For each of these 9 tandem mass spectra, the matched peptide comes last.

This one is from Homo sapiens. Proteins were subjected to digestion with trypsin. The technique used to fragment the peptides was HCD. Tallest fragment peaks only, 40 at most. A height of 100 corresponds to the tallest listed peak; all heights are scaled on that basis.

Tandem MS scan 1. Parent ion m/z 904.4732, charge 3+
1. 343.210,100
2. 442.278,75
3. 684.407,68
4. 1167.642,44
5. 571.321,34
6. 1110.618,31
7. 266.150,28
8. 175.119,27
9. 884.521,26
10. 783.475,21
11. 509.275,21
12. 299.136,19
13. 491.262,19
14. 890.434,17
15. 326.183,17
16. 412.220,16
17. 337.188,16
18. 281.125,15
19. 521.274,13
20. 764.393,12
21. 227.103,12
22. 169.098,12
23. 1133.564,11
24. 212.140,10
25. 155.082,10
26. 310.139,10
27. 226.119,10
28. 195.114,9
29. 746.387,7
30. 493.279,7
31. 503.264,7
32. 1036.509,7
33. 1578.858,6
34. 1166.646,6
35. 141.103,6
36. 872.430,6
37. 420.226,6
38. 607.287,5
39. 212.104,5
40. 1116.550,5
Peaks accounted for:
- y1 +R, 175.119
- y3 +PA, 343.210
- y4 +V, 442.278
- y5 +E, 571.321
- y6 +L, 684.407
- y7 +V, 783.475
- y8 +T, 884.521
- y10 +PQ[Deamidated], 1110.618
- y11 +G, 1167.642
- y15, 1578.858
- b6, 509.275
- b9 +PSA, 764.393
- b13, 1133.564
- y3-NH3, 326.183
- b2-H2O, 155.082
- b3-H2O, 226.119
- b5-H2O, 420.226
- b6-H2O, 491.262
- b9-H2O, 746.387
- int(AP-CO), 141.103
- int(AP), 169.098
- int(PP), 195.114
- int(PN), 212.104
- int(PQ[Deamidated]), 227.103
- int(APP), 266.150
- int(PNS-H2O), 281.125
- int(PNS), 299.136
- int(APPA), 337.188
- int(PSNL), 412.220
- int(PPAPSA), 521.274
Proposed peptides:
#1 ATAPPAPSAPNSAPSNLGPQ[Deamidated]TVLEVPAR (highly likely)
Theoretical neutral mass: 2710.3926 Da

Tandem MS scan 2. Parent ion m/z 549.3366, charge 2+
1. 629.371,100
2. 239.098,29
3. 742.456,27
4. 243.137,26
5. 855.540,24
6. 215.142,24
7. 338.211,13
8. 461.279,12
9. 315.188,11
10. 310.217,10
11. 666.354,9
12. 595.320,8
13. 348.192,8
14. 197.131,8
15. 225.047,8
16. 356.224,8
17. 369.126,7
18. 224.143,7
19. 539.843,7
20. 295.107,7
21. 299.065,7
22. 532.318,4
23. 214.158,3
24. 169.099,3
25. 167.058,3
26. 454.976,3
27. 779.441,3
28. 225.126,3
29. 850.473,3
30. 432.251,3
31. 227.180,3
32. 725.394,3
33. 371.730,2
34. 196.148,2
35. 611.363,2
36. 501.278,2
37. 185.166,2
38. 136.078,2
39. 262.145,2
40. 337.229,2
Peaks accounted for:
- y4, 348.192
- y5 +L, 461.279
- y6 +A, 532.318
- y7 +P, 629.371
- y7²⁺, 315.188
- y8 +L, 742.456
- y8²⁺, 371.730
- y9 +I, 855.540
- b2 +Q[Deamidated]L, 243.137
- b3 +I, 356.224
- y7-H2O, 611.363
- b2-H2O, 225.126
- b3-H2O, 338.211
- a2, 215.142
- int(PA), 169.099
- int(LI), 227.180
Proposed peptides:
#1 Q[Deamidated]LILPALGSGK (almost certain)
Theoretical neutral mass: 1096.6492 Da

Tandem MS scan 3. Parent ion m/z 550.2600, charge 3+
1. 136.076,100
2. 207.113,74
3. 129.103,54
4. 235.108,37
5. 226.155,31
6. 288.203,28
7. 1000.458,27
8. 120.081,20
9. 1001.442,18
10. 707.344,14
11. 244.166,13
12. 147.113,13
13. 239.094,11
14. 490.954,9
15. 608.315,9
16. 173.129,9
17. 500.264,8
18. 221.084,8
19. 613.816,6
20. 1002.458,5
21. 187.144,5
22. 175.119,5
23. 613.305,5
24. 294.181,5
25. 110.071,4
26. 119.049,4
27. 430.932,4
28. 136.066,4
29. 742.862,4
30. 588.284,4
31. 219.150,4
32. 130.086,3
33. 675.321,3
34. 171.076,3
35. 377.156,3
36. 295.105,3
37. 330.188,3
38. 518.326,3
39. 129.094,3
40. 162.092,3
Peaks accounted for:
- y1 +K, 147.113
- y2 +F, 294.181
- y4 +YM, 588.284
- y5 +S, 675.321
- y8 +PNN, 1000.458
- y10²⁺ +PK, 613.305
- y12²⁺ +TS, 707.344
- y13²⁺ +A, 742.862
- b2 +YA, 235.108
- y1-H2O, 129.103
- y1-NH3, 130.086
- a2, 207.113
- int(PK), 226.155
- imm(F), 120.081
- imm(Y), 136.076
Proposed peptides:
#1 YATSPKPNNSYMFK as its M+1 isotope (highly likely)
Theoretical neutral mass: 1646.7763 Da

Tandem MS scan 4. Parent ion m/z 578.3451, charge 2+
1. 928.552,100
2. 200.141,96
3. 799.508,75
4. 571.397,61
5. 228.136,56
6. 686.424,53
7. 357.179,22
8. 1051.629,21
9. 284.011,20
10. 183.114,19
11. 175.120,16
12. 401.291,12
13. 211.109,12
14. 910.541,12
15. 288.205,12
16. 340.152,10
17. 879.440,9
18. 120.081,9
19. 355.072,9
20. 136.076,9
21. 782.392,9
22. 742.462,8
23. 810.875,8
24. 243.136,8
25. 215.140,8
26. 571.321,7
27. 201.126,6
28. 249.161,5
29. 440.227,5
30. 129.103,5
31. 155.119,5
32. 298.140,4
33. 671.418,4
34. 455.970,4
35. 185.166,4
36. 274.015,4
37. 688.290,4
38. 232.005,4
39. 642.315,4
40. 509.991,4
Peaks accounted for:
- y1 +R, 175.120
- y2 +L, 288.205
- y3 +I, 401.291
- y5 +GL, 571.397
- y6 +N[Deamidated], 686.424
- y7 +L, 799.508
- y8 +E, 928.552
- b2 +NL, 228.136
- b3 +E, 357.179
- b6 +LN[Deamidated]G, 642.315
- y8-H2O, 910.541
- b2-NH3, 211.109
- b3-NH3, 340.152
- a2, 200.141
- int(LE-CO), 215.140
- int(LE), 243.136
Proposed peptides:
#1 NLELN[Deamidated]GLILR (almost certain)
Theoretical neutral mass: 1154.6659 Da

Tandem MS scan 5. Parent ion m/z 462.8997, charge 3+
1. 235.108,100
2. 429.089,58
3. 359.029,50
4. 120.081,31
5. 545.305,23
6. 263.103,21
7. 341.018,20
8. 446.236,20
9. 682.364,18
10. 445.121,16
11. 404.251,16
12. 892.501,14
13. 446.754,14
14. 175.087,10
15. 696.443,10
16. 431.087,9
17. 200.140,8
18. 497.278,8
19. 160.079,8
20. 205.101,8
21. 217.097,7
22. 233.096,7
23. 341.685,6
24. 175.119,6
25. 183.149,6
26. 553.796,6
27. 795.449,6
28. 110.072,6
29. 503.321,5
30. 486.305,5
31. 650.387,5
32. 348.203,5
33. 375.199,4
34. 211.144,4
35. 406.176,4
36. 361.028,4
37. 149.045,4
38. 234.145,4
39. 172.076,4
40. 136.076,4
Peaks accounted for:
- y1 +R, 175.119
- y3 +AE, 375.199
- y4 +A, 446.236
- y5 +V, 545.305
- y6 +H, 682.364
- y6²⁺, 341.685
- y7 +L, 795.449
- y8 +P, 892.501
- y8²⁺, 446.754
- y9²⁺ +T, 497.278
- b2 +DF, 263.103
- y10-H2O²⁺, 553.796
- a2, 235.108
- int(PL-CO), 183.149
- int(MT-CO), 205.101
- int(PL), 211.144
- int(MT), 233.096
- int(PLH), 348.203
- imm(H), 110.072
- imm(F), 120.081
Proposed peptides:
#1 DFMTPLHVAAER (almost certain)
Theoretical neutral mass: 1385.6762 Da

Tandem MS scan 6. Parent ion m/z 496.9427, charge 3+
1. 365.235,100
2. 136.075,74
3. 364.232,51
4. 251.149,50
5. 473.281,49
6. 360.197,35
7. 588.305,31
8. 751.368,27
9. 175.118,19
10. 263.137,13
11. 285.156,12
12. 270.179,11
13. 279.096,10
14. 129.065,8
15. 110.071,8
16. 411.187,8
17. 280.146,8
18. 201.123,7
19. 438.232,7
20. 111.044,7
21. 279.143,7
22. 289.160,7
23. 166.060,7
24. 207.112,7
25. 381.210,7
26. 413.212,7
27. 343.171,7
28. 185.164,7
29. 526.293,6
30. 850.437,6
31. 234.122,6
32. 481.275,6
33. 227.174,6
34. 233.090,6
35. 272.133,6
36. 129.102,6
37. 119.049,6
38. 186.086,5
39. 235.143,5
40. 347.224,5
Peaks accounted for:
- y1 +R, 175.118
- y2 +N, 289.160
- y3 +A, 360.197
- y4 +I, 473.281
- y5 +D, 588.305
- y6 +Y, 751.368
- y7 +V, 850.437
- b2 +GA, 129.065
- b5 +QGV, 413.212
- b6 +I, 526.293
- y2-NH3, 272.133
- y3-NH3, 343.171
- int(QG), 186.086
- int(IL), 227.174
- int(VY-CO), 235.143
- int(VY), 263.137
- int(GVI), 270.179
- int(YD), 279.096
- int(QGV), 285.156
- imm(Y), 136.075
Proposed peptides:
#1 GAQGVILVYDIANR (almost certain)
Theoretical neutral mass: 1487.8096 Da

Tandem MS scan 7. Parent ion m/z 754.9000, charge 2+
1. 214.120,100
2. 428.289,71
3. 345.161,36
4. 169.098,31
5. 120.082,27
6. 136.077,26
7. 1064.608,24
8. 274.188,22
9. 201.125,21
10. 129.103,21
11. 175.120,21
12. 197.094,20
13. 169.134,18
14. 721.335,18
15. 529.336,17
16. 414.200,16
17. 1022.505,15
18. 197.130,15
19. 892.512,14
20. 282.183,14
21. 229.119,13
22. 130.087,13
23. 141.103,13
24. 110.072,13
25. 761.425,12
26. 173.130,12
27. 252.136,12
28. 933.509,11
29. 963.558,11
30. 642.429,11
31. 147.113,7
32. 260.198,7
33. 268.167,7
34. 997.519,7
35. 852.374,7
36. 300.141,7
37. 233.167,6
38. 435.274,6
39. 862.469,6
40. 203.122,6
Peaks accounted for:
- y1 +K, 147.113
- y2 +L, 260.198
- y4 +PA, 428.289
- y5 +T, 529.336
- y6 +I, 642.429
- y8 +SY, 892.512
- y9 +A, 963.558
- y10 +T, 1064.608
- b2 +VN, 214.120
- b3 +M, 345.161
- y1-H2O, 129.103
- y1-NH3, 130.087
- b2-NH3, 197.094
- int(PA-CO), 141.103
- int(PA), 169.098
- int(VT-CO), 173.130
- int(VT), 201.125
- int(PAL), 282.183
- imm(Y), 136.077
Proposed peptides:
#1 VNMVTASYITPALK as its M+1 isotope (highly likely)
Theoretical neutral mass: 1506.8116 Da

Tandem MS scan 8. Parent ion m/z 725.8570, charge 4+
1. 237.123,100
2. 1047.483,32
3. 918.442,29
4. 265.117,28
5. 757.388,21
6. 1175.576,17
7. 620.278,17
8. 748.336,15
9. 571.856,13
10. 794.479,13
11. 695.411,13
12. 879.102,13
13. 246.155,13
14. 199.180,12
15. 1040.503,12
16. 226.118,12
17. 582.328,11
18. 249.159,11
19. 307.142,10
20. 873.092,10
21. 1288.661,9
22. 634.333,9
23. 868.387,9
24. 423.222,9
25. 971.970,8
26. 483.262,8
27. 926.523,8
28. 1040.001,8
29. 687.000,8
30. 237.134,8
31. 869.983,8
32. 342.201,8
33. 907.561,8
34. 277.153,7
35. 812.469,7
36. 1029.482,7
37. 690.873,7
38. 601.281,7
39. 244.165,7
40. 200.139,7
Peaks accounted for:
- y2 +AR, 246.155
- y5 +NME, 620.278
- y6 +Q, 748.336
- y8 +GL, 918.442
- y9 +E, 1047.483
- y10 +K, 1175.576
- y11 +L, 1288.661
- y13²⁺ +PQ, 757.388
- y18²⁺, 1040.001
- y23³⁺, 879.102
- b2 +TY, 265.117
- y9-H2O, 1029.482
- a2, 237.123
- int(PQ), 226.118
- y18²⁺ 13C, 1040.503
Proposed peptides:
#1 TYEEGLKHEANNPQLKEGLQNMEAR as its M+1 isotope (highly likely)
Theoretical neutral mass: 2898.3930 Da

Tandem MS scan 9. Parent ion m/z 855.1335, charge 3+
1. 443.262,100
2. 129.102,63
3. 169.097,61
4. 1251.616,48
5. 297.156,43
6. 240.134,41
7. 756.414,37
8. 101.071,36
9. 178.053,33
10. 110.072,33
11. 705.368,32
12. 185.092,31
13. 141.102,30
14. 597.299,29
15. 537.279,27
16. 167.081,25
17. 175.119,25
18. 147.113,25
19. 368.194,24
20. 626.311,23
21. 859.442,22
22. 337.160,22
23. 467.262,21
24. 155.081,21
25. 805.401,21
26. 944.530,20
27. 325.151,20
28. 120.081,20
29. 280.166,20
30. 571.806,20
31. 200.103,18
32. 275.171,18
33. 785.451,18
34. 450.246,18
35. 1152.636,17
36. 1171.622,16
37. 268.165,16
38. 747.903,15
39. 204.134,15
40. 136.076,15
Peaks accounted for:
- y1 +K, 147.113
- y2 +G, 204.134
- y3 +A, 275.171
- y5 +PA, 443.262
- y9, 785.451
- y13, 1152.636
- b2 +AQ, 200.103
- b3 +H, 337.160
- b4 +L, 450.246
- b5 +S, 537.279
- b7 +PA, 705.368
- b9 +PG, 859.442
- b12 +LAQ, 1171.622
- y1-H2O, 129.102
- int(PAA), 240.134
- int(PGL), 268.165
- int(AQP), 297.156
- int(AQPA), 368.194
- int(PGLAQ), 467.262
- imm(Q), 101.071
- imm(H), 110.072
Proposed peptides:
#1 AQHLSPAPGLAQPAAPAQASAAIPAAGK as its M+1 isotope (highly likely)
Theoretical neutral mass: 2561.3714 Da